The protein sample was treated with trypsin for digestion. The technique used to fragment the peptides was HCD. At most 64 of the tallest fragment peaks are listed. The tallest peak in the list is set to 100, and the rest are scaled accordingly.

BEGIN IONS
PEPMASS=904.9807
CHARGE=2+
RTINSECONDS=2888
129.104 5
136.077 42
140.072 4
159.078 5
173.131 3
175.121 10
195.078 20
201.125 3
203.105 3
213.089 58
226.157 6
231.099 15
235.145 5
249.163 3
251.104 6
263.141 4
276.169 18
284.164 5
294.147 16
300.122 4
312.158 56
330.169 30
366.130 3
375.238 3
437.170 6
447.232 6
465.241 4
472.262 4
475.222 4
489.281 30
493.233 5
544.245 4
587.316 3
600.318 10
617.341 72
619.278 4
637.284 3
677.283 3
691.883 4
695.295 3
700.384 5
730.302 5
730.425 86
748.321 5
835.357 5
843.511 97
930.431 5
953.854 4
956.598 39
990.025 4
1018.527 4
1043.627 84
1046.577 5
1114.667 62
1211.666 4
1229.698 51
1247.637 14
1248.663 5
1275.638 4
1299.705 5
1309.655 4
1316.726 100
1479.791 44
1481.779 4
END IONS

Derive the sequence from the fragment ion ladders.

Precursor neutral mass is 1807.947 Da (m/z 904.9807, charge state 2+).

For the y series, read from the C-terminus and start from water plus a proton (19.018):
y1 175.121: +156.103 = R
y2 276.169: +101.048 = T
y3 375.238: +99.069 = V
y4 489.281: +114.043 = N
y5 617.341: +128.060 = Q
y6 730.425: +113.084 = L/I
y7 843.511: +113.086 = L/I
y8 956.598: +113.087 = L/I
y9 1043.627: +87.029 = S
y10 1114.667: +71.040 = A
y11 1229.698: +115.031 = a mass that would fit D
y12 1316.726: +87.028 = S
y13 1479.791: +163.065 = Y
From the last y ion up to MH+: 329.16 = residues not identified by this step

b series, N-terminal residue first, counted from a proton (1.007):
b2 231.099: +230.092 = tentatively E + T, or M + V, order unknown
b3 330.169: +99.070 = V
b4 493.233: +163.064 = Y
b6 695.295: +202.062 = tentatively A + M, or D + S, order unknown

Putting the steps together: [230.092 Da]VYS[115.031 Da]ASLLLQNVTR. This is not a full sequence. L = Leu or Ile.

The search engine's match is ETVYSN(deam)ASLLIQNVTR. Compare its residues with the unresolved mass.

- ET: calculated 230.090, observed 230.092
- N(deam): calculated 115.027, observed 115.031
Calculated mass 1807.932 Da; observed 1807.947 Da.

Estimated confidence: very high, 99%
Peak identities:
immonium Y: 136.077
internal-AS: 159.078
internal-TV-CO: 173.131
y1: 175.121
internal-TV: 201.125
a2: 203.105
b2-H2O: 213.089
b2: 231.099
internal-VY-CO: 235.145
internal-YS: 251.104
internal-VY: 263.141
y2: 276.169
b3-H2O: 312.158
b3: 330.169
internal-YSN(deam): 366.130
y3: 375.238
internal-YSN(deam)A: 437.170
a4: 465.241
b4-H2O: 475.222
y4: 489.281
b4: 493.233
y5-NH3: 600.318
y5: 617.341
b6-H2O: 677.283
b6: 695.295
y6: 730.425
b7-H2O: 748.321
b8-H2O: 835.357
y7: 843.511
y8: 956.598
y9: 1043.627
y10: 1114.667
y11: 1229.698
y12-NH3: 1299.705
y12: 1316.726
y13: 1479.791